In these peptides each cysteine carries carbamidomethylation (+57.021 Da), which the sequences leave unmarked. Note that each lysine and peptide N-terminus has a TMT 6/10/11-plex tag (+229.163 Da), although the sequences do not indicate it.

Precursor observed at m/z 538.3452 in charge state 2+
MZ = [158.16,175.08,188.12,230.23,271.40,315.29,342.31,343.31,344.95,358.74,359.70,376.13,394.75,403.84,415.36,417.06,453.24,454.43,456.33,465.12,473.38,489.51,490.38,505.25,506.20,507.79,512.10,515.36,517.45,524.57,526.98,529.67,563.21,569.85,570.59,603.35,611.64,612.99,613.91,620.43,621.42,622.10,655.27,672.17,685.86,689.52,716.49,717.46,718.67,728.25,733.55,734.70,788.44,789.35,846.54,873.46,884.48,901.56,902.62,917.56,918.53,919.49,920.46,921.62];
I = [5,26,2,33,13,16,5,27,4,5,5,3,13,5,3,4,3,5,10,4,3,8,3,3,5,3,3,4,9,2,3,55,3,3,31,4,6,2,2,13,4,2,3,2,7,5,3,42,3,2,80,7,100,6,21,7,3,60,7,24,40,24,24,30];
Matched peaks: b5 (788.44), y6 (733.55), b6 (901.56), parent-18^2+ (529.67), b4 (717.46), b3 (570.59), b1 (343.31), y1 (175.08), a1 (315.29), y5 (620.43), b2 (456.33), b6 isotope (902.62), y6 isotope (734.70), b5 isotope (789.35), y4 (506.20), y1-17 (158.16), y3-17 (342.31), y5 isotope (621.42), y5-17 (603.35), b6-17 (884.48), y6-17 (716.49)
Candidate sequences:
1) ILNFALR | secure
Modifications: only the fixed ones
Molecular formula: C48[13C]4H87N12[15N]O11
Calculated mass: 1074.6753 Da
Precursor error: +0.6 ppm
Matched intensity: 59%
Cleavages seen: 6 of 6
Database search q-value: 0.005

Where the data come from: The study covers Homo sapiens and Mus musculus. The study asks how the CTLH (GID) ubiquitin ligase complex, directed by YPEL5, eliminates RNA-regulatory proteins during late erythropoiesis. These runs are the 12 basic reversed-phase fractions of one TMT-multiplexed proteomics experiment on sorted blood reticulocytes, apparently comparing mice deficient in UBE2H or MAEA (CTLH pathway components) with controls. Proteolysis: trypsin. Fragmented using CID. Fragment m/z values are accurate only to about 0.5.